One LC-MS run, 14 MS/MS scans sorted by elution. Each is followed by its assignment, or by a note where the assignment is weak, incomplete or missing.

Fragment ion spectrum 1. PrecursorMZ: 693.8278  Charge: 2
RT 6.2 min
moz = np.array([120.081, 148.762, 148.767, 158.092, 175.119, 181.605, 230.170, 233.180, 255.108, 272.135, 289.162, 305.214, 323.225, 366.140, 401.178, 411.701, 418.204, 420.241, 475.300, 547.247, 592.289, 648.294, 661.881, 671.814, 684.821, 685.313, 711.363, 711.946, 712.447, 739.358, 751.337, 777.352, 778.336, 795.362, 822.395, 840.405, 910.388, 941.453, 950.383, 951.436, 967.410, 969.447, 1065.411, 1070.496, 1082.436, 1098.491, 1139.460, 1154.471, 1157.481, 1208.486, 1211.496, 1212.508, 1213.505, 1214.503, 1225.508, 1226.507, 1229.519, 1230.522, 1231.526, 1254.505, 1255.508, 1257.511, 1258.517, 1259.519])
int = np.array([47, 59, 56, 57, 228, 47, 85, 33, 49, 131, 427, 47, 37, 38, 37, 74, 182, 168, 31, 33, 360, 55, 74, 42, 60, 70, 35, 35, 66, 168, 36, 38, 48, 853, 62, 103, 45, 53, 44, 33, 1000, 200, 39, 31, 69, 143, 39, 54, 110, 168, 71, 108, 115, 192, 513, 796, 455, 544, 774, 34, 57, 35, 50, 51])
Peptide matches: {"[TMTpro]-DGDFTEENR": 0.99}
Modifications: a TMTpro tag on the N-terminus
Elemental formula: C51[13C]7H88N14[15N]2O23
Bonds covered: 8 of 8
Stretches of unproven order: none
Peak annotations:
  120.08 Imm-F
  158.09 y1-17
  175.12 y1
  272.14 y2-17
  289.16 y2
  305.21 cleaved tag
  401.18 y3-17
  418.20 y3
  420.24 b1
  547.25 y4
  592.29 b3
  648.29 y5
  684.82 precursor-18^2+
  685.31 precursor-17^2+
  711.36 a4
  739.36 b4
  777.35 y6-18
  778.34 y6-17
  795.36 y6
  822.40 b5-18
  840.41 b5
  910.39 y7
  941.45 a6
  950.38 y8-17
  951.44 b6-18
  967.41 y8
  969.45 b6
  1070.50 a7
  1098.49 b7

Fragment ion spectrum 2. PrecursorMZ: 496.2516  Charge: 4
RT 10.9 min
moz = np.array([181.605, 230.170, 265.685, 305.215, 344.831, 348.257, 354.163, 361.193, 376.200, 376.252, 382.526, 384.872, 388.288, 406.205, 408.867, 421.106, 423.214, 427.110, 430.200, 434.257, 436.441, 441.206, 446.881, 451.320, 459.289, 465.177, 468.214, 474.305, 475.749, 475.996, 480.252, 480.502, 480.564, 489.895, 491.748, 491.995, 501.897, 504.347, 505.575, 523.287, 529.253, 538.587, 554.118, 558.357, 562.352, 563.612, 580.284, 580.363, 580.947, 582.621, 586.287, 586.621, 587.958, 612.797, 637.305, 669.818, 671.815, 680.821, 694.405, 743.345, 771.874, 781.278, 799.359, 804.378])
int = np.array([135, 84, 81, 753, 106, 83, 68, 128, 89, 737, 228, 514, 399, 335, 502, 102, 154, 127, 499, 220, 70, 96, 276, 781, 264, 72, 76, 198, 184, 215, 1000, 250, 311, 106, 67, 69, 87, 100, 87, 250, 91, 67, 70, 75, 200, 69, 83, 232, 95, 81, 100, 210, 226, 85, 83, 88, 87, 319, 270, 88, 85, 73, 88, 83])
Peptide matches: {"[TMTpro]-AM[Oxidation]VSNAQLDNEK[TMTpro], carrying a calcium ion in place of two protons (+37.947 Da) at an undetermined site": 0.90}
Peak annotations:
  305.22 cleaved tag
  348.26 a1
  376.25 b1
  451.32 y1
  459.29 b2-64
  480.25 precursor-64^4+
  480.50 precursor-64^4+ isotope
  491.75 precursor-18^4+
  492.00 precursor-17^4+
  523.29 b2
  558.36 b3-64
  562.35 y2-18
  580.28 y7^2+
  580.36 y2
  637.31 y8^2+
  671.82 y9-18^2+
  680.82 y9^2+
  694.41 y3

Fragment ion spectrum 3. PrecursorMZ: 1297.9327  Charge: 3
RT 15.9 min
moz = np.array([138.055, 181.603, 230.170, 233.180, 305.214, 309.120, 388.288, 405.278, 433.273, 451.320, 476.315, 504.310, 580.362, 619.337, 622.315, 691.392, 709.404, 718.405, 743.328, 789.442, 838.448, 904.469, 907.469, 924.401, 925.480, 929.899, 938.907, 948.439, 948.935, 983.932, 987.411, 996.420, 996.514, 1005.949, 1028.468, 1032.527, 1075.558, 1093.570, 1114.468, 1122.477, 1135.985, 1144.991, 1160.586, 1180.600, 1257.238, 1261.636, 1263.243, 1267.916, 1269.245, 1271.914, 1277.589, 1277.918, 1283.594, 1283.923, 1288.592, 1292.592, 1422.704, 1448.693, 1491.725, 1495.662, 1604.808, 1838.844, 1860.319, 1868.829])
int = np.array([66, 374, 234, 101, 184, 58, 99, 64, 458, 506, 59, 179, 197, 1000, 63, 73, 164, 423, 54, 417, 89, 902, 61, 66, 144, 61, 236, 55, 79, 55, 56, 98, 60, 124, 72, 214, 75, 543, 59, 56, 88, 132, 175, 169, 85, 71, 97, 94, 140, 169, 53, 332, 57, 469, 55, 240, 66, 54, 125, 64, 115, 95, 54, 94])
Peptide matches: {"[TMTpro]-QADVADQQTTELPAENGETENQSPASEEEK[TMTpro] plus a calcium ion in place of two protons (+37.947 Da), site not determined": 0.90}
Peak annotations:
  305.21 cleaved tag
  405.28 a1
  433.27 b1
  451.32 y1
  476.32 a2
  504.31 b2
  580.36 y2
  619.34 b3
  691.39 y3-18
  709.40 y3
  718.41 b4
  789.44 b5
  838.45 y4
  904.47 b6
  907.47 y5-18
  925.48 y5
  929.90 y14-18^2+
  938.91 y14^2+
  987.41 y15-17^2+
  996.51 y6
  1032.53 b7
  1075.56 y7-18
  1093.57 y7
  1135.99 y18-17^2+
  1160.59 b8
  1180.60 y8
  1261.64 b9
  1422.70 y10
  1491.73 b11
  1604.81 b12

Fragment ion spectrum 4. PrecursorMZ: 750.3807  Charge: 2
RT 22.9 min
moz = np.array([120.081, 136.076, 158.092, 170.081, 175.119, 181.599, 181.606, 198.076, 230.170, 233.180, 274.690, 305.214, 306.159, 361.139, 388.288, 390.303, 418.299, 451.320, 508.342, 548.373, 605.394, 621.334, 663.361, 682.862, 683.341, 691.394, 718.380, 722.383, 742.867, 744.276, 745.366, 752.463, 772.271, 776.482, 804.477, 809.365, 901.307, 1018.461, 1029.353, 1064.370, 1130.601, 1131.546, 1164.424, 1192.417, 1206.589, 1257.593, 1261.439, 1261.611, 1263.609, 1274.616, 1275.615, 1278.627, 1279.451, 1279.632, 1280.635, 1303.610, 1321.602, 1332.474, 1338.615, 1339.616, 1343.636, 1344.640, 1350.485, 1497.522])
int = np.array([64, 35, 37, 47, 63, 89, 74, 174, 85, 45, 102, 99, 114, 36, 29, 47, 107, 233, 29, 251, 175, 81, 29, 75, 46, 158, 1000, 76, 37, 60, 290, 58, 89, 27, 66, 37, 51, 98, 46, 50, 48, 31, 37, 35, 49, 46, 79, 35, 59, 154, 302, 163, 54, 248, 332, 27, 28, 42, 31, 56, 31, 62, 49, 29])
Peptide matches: {"[TMTpro]-LGTDLM[Oxidation]NEMR": 0.75}
Peak annotations:
  158.09 y1-17
  175.12 y1
  305.21 cleaved tag
  306.16 y2
  390.30 a1
  418.30 b1
  548.37 a3
  691.39 b4
  718.38 precursor-64^2+
  745.37 y6-64
  776.48 a5
  804.48 b5
  809.37 y6
  1018.46 y9-64
  1130.60 b8-64

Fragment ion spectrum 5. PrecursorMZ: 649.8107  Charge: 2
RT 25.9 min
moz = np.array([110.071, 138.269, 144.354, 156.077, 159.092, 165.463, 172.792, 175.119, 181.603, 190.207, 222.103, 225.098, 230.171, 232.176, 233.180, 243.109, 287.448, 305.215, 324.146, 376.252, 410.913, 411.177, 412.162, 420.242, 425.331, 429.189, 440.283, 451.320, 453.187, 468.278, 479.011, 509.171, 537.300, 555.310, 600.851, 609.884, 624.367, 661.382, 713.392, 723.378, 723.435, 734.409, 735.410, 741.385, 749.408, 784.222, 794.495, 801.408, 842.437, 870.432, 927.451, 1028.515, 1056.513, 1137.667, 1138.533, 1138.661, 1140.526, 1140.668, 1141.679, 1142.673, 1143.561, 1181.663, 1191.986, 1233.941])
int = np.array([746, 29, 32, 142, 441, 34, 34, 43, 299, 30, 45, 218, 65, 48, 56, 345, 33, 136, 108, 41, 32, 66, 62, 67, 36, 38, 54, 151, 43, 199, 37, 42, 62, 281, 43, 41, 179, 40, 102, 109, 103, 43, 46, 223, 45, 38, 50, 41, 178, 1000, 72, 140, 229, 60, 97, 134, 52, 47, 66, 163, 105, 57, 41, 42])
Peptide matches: {"[TMTpro]-YSWEWHS": 0.95}
Modifications: a TMTpro tag on the N-terminus
Elemental formula: C56[13C]7H80N12[15N]2O16
Bonds covered: 5 of 6
Stretches of unproven order: H6-S7
Peak annotations:
  110.07 Imm-H
  159.09 Imm-W
  225.10 y2-18
  243.11 y2
  305.22 cleaved tag
  324.15 WH internal
  411.18 y3-18
  429.19 y3
  440.28 a1
  453.19 EWH internal
  468.28 b1
  537.30 b2-18
  555.31 b2
  713.39 a3
  723.38 b3-18
  741.39 b3
  842.44 a4
  870.43 b4
  1028.52 a5
  1056.51 b5

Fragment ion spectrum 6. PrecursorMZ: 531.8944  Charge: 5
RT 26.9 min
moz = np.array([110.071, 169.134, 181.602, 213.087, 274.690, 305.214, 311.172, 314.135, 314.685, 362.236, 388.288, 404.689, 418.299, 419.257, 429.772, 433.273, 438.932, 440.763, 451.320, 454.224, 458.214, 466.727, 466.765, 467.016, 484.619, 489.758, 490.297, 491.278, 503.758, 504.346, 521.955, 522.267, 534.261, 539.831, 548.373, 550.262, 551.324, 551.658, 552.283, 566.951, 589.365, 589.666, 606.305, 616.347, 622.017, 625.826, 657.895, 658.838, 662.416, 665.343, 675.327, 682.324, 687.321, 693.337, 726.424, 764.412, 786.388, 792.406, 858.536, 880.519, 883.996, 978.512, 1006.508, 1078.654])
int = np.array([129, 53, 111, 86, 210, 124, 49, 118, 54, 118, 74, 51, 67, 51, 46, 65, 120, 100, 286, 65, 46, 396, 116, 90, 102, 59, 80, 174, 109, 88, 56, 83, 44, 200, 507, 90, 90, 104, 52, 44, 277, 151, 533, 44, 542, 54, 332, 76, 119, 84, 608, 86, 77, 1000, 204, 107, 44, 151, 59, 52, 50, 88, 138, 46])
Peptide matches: not identified

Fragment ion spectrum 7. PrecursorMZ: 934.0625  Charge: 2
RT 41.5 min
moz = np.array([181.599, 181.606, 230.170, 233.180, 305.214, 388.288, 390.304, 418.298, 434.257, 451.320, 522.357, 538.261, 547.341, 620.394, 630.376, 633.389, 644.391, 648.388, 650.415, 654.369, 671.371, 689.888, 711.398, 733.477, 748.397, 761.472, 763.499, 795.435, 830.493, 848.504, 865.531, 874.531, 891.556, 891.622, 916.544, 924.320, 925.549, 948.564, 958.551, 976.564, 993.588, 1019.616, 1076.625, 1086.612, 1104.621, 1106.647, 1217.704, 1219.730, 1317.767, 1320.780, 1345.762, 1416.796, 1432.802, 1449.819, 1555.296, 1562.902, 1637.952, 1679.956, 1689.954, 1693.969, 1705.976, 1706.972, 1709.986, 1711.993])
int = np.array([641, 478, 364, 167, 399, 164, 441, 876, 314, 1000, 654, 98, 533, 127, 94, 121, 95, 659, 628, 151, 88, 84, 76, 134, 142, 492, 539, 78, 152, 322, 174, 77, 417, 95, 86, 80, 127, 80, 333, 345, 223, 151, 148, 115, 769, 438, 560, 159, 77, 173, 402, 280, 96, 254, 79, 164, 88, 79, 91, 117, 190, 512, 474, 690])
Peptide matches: {"[TMTpro]-IETLSQQLQAK[TMTpro]": 0.99}
Modifications: a TMTpro tag on the N-terminus and a TMTpro tag on K11
Elemental formula: C70[13C]14H145N17[15N]4O25
Bonds covered: 10 of 10
Stretches of unproven order: none
Peak annotations:
  305.21 cleaved tag
  390.30 a1
  418.30 b1
  451.32 y1
  522.36 y2
  547.34 b2
  620.39 a3
  630.38 b3-18
  633.39 y3-17
  648.39 b3
  650.42 y3
  733.48 a4
  761.47 b4
  763.50 y4
  830.49 b5-18
  848.50 b5
  874.53 y5-17
  891.56 y5
  925.55 precursor-17^2+
  948.56 a6
  958.55 b6-18
  976.56 b6
  1019.62 y6
  1076.63 a7
  1086.61 b7-18
  1104.62 b7
  1106.65 y7
  1217.70 b8
  1219.73 y8
  1317.77 a9
  1320.78 y9
  1345.76 b9
  1416.80 b10
  1432.80 y10-17
  1449.82 y10

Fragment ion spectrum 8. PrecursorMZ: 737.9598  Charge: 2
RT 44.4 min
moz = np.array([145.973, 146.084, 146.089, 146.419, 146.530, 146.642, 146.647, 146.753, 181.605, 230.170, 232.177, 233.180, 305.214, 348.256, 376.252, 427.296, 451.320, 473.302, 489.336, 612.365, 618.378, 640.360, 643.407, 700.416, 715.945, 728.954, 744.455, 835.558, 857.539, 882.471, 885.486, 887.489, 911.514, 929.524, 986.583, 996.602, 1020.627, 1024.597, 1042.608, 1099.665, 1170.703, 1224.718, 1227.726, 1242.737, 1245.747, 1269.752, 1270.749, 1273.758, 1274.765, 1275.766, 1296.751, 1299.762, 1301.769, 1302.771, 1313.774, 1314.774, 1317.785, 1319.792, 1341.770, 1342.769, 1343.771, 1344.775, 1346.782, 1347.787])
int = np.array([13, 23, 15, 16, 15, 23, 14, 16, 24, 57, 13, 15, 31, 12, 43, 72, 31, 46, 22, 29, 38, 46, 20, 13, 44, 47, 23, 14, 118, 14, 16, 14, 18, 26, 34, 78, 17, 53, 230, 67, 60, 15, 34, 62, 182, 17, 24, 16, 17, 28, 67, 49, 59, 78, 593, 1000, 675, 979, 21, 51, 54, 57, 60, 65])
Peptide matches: no peptide assigned

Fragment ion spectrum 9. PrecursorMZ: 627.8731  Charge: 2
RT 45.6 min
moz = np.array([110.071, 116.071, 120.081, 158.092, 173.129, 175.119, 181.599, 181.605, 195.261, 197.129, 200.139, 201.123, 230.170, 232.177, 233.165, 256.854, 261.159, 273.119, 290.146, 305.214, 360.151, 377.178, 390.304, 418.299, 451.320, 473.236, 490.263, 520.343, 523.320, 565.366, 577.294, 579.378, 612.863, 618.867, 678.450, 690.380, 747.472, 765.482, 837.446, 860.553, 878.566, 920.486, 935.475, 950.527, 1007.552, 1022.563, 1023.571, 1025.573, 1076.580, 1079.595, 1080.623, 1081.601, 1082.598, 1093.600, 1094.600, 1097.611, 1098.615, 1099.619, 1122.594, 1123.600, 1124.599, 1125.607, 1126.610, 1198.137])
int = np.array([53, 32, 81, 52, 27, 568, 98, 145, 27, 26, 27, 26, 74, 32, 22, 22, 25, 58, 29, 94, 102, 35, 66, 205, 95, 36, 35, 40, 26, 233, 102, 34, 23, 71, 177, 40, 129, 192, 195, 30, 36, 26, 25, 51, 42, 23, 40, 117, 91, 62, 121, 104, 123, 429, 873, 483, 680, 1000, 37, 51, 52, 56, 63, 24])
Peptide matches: {"[TMTpro]-LFISISDR": 0.99}
Modifications: a TMTpro tag on the N-terminus
Elemental formula: C51[13C]7H96N12[15N]2O16
Bonds covered: 7 of 7
Stretches of unproven order: none
Peak annotations:
  120.08 Imm-F
  158.09 y1-17
  175.12 y1
  273.12 y2-17
  290.15 y2
  305.21 cleaved tag
  360.15 y3-17
  377.18 y3
  390.30 a1
  418.30 b1
  473.24 y4-17
  490.26 y4
  565.37 b2
  577.29 y5
  618.87 precursor-18^2+
  678.45 b3
  690.38 y6
  747.47 b4-18
  765.48 b4
  837.45 y7
  860.55 b5-18
  878.57 b5
  1080.62 b7

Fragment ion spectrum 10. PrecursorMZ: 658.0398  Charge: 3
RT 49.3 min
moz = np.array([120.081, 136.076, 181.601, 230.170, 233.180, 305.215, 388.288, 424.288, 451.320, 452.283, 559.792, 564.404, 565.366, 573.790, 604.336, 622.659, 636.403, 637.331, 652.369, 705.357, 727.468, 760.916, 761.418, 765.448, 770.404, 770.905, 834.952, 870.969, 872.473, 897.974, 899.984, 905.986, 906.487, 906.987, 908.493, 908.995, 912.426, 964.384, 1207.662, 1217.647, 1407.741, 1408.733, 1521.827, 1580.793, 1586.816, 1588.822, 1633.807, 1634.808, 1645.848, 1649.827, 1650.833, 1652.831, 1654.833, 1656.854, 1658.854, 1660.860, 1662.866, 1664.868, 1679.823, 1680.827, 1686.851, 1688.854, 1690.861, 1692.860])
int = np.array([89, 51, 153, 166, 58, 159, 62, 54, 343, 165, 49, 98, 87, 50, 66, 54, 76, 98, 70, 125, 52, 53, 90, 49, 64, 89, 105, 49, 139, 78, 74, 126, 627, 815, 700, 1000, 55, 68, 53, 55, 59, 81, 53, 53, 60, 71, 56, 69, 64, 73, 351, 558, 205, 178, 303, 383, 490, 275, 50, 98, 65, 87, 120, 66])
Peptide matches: unidentified

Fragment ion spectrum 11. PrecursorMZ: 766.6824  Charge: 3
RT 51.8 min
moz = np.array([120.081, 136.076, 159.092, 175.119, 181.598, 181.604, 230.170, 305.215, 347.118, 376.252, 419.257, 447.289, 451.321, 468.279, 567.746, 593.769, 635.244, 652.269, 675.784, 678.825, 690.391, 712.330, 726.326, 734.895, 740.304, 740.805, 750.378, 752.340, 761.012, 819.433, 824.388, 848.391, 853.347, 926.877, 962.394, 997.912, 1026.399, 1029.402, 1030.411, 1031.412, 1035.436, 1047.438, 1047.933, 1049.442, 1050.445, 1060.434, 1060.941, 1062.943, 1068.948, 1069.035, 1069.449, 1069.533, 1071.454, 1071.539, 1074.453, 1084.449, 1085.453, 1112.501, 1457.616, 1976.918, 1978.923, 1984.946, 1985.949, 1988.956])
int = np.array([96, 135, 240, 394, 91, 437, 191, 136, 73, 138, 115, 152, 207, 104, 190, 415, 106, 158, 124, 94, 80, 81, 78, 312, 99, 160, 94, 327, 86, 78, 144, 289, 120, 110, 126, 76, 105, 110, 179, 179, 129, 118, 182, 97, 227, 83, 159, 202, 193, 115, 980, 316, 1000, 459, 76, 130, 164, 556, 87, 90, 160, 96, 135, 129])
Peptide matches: {"[TMTpro]-AAWGEETDYTPVWC[Carbamidomethyl]MR with a sodium ion in place of a proton (+21.982 Da) (unlocalised)": 0.90}
Peak annotations:
  136.08 Imm-Y
  159.09 Imm-W
  175.12 y1
  305.22 cleaved tag
  376.25 b1
  447.29 b2
  635.24 y4-17
  652.27 y4
  675.78 y10^2+
  690.39 b4
  740.30 y11^2+
  740.81 y11^2+ isotope
  761.01 precursor-17^3+
  819.43 b5
  848.39 y6
  1112.50 y8

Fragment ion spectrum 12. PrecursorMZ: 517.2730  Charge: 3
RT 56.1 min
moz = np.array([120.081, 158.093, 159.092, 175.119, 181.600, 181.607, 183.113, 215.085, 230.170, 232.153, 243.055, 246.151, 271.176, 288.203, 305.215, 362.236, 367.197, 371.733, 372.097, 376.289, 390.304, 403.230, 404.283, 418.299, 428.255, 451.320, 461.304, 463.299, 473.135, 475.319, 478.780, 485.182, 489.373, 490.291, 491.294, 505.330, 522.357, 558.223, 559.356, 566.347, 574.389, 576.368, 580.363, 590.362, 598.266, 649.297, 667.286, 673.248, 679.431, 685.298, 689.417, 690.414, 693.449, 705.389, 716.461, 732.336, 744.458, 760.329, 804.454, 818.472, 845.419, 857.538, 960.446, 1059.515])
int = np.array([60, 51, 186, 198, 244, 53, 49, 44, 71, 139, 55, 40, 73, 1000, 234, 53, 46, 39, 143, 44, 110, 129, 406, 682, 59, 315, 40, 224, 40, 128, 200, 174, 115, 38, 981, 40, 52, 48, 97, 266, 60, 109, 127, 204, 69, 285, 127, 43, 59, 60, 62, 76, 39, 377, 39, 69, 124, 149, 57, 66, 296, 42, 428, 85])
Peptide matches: {"[TMTpro]-WVDLT[Dehydrated]MDDIR": 0.90}
Modifications: a TMTpro tag on the N-terminus and dehydration on T5
Elemental formula: C63[13C]7H109N15[15N]2O20S
Bonds covered: 8 of 9
Stretches of unproven order: M6-D7
Peak annotations:
  158.09 y1-17
  159.09 Imm-W
  175.12 y1
  215.09 T[Dehydrated]M internal
  271.18 y2-17
  288.20 y2
  305.22 cleaved tag
  403.23 y3
  463.30 a1
  491.29 b1
  590.36 b2
  649.30 y5
  705.39 b3
  732.34 y6
  818.47 b4
  845.42 y7
  960.45 y8
  1059.52 y9

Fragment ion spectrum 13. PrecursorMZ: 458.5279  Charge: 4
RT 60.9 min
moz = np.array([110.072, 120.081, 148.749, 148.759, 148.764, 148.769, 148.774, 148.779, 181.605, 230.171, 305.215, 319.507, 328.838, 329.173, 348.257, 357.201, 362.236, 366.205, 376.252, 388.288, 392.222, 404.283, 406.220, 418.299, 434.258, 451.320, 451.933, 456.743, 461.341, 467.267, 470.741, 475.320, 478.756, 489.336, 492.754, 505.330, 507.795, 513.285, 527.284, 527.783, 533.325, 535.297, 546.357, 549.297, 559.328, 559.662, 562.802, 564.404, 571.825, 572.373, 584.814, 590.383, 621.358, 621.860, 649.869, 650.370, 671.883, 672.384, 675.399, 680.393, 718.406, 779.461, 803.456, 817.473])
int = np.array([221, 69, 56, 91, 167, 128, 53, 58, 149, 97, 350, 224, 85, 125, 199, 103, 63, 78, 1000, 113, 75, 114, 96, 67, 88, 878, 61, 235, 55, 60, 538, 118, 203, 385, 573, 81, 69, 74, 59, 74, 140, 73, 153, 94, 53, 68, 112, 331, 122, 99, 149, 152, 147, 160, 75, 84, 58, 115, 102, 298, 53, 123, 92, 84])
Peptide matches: {"[TMTpro]-AITVQEIAVLK[TMTpro], carrying a calcium ion in place of two protons (+37.947 Da) at an undetermined site": 0.90}
Peak annotations:
  305.22 cleaved tag
  348.26 a1
  376.25 b1
  451.32 y1
  461.34 a2
  489.34 b2
  507.80 y6^2+
  564.40 y2
  571.83 y7^2+
  572.37 b3-18
  590.38 b3
  621.36 y8^2+
  621.86 y8^2+ isotope
  671.88 y9^2+

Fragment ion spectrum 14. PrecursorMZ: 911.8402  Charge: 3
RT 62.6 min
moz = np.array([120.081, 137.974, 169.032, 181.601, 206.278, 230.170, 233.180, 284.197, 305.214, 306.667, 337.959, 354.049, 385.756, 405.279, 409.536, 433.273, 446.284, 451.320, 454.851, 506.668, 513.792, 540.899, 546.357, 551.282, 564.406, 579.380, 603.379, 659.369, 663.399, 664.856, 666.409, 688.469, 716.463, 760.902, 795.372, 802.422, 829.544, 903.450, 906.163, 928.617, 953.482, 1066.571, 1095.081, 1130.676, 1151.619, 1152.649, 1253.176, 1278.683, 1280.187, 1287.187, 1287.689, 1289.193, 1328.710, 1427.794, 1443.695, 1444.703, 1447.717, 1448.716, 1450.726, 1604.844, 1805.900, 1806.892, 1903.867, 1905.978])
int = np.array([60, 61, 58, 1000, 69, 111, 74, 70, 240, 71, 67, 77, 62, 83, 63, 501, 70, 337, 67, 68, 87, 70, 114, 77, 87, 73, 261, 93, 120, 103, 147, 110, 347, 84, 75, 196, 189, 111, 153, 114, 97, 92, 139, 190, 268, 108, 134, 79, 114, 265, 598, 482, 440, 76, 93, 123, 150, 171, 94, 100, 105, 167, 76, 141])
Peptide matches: no peptide assigned

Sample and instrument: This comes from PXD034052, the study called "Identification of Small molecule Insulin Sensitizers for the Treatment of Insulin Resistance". Sample origin: Mus musculus. Enzyme: trypsin. Spectra were recorded on Orbitrap Eclipse using HCD fragmentation.